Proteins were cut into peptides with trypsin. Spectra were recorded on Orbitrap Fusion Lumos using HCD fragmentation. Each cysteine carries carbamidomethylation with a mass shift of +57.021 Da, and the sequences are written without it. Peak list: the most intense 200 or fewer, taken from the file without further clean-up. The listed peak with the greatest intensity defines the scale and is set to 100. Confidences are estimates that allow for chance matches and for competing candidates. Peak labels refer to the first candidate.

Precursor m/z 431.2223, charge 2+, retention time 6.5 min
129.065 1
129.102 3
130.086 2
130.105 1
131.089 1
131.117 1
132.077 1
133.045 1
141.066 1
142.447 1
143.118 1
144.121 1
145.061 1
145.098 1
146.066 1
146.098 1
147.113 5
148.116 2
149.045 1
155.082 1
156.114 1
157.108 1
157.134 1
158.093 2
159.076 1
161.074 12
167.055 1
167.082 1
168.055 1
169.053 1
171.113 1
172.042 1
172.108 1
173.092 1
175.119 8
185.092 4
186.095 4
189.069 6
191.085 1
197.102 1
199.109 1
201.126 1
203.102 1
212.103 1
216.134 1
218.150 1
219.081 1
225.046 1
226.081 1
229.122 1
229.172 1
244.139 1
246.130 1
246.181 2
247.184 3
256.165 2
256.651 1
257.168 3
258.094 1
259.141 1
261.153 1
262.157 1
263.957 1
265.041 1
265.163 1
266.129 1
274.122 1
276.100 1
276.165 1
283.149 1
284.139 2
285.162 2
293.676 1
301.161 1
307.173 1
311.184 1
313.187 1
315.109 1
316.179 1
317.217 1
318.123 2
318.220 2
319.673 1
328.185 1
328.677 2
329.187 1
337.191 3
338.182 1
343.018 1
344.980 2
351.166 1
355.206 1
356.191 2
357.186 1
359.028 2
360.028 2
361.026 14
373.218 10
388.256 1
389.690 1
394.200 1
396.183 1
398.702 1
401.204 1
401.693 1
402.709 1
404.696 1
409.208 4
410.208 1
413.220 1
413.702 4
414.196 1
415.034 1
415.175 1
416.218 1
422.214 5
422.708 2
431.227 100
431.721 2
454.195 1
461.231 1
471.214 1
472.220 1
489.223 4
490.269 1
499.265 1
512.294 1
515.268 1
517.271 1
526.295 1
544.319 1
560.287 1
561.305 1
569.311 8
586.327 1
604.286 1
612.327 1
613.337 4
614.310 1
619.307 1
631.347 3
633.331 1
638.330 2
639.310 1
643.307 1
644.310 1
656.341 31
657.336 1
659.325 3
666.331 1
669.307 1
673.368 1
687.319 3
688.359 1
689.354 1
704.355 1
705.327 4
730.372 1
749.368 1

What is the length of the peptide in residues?
Its length is 8 residues.

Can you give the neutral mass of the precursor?
From (m/z − 1.00728) × 2 we get 860.430 Da.

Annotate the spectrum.
175.119 y1
276.165 y2
373.218 y3
265.163 y4^2
293.676 y5^2
673.368 y6
337.191 y6^2
402.709 y7^2
189.069 b2
276.100 b3
489.223 b5
687.319 b7
157.108 y1-H2O
158.093 y1-NH3
259.141 y2-NH3
355.206 y3-H2O
356.191 y3-NH3
512.294 y4-NH3
256.651 y4-NH3^2
569.311 y5-NH3
285.162 y5-NH3^2
656.341 y6-NH3
328.185 y6-H2O^2
328.677 y6-NH3^2
394.200 y7-NH3^2
258.094 b3-H2O
315.109 b4-H2O
471.214 b5-H2O
669.307 b7-H2O
161.074 a2
461.231 a5
659.325 a7
422.214 precursor-H2O^2
422.708 precursor-NH3^2
145.061 internal SG
171.113 internal PT-CO
191.085 internal MS-CO
199.109 internal PT
219.081 internal MS
283.149 internal SGR-H2O
301.161 internal SGR
311.184 internal GRP

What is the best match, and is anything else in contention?
GMSGRPTR (0.99)

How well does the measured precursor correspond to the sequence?
Taking 431.2216 as the calculated m/z, the error equals +1.6 ppm.

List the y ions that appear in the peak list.
y1, y2, y3, y4, y5, y6 and y7.

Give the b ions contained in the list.
b2, b3, b5 and b7.

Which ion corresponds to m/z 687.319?
What appears at m/z 687.319 is b7, namely the first 7 residues (GMSGRPT), charge 1+.